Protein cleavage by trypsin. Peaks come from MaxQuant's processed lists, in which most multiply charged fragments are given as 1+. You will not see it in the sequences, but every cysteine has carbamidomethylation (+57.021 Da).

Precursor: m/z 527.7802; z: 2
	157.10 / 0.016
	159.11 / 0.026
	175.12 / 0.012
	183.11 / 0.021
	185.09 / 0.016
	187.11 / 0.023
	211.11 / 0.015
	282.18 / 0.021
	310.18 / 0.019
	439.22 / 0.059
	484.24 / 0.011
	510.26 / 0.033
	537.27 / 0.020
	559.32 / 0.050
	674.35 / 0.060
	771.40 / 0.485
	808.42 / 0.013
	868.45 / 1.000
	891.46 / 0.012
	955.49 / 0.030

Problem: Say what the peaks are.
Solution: 175.12 [y1 +R] | 559.32 [y5] | 674.35 [y6 +D] | 771.40 [y7 +P] | 868.45 [y8 +P] | 955.49 [y9 +S] | 187.11 [b2 +VS] | 159.11 [a2] | 157.10 [int SP-CO] | 185.09 [int SP]

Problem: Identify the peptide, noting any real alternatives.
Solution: VSPPDAEALR
Posterior probability: 99%
Close rivals: nothing close